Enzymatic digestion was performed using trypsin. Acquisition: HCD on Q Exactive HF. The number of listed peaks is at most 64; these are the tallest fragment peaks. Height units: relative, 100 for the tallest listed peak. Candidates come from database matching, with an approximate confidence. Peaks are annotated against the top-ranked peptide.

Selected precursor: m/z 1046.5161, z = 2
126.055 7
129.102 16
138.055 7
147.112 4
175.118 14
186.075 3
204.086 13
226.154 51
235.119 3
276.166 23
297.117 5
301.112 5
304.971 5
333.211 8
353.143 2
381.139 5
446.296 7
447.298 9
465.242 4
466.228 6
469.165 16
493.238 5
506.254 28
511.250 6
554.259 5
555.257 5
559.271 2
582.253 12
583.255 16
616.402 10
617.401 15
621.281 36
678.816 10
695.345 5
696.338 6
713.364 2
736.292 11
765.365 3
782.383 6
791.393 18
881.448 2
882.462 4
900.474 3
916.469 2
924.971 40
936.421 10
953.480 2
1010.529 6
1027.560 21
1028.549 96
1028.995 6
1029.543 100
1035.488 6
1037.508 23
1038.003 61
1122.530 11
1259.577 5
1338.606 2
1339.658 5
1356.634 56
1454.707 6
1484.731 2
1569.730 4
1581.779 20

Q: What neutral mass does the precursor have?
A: First m/z − 1.00728, then × 2: 2091.018 Da.

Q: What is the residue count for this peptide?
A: 19 residues long.

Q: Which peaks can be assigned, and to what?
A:
1038.003,precursor-NH3(2+)
1356.634,y12
226.154,internal PK
924.971,y17(2+)
621.281,y5
506.254,y4
276.166,y2
1037.508,precursor-H2O(2+)
1581.779,y14
791.393,y14(2+)
175.118,y1
1122.530,y10
936.421,y8
678.816,y12(2+)
1035.488,y9
511.250,b5
1454.707,b14-NH3
782.383,y14-H2O(2+)
493.238,b5-H2O
1259.577,y11
301.112,b3
381.139,b4-NH3
1569.730,b15-NH3
235.119,internal PH
1484.731,y13
916.469,y17-NH3(2+)
1338.606,y12-H2O
953.480,b9-NH3

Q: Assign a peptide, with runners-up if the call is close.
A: QDGPLPKPHSVSLN(+0.98)DTETR [99%]

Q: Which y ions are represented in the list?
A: y1, y2, y4, y5, y8, y9, y10, y11, y12, y13, y14 and y17.

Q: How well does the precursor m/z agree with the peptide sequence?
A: The calculated m/z equals 1046.5189; accordingly, the error equals -2.7 ppm.

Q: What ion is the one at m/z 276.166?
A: m/z 276.166 is y2: the last 2 residues (TR), charge 1+.

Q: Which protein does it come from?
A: Vesicle-associated membrane protein-associated protein A (Vapa, Q9WV55), residues 155 to 173.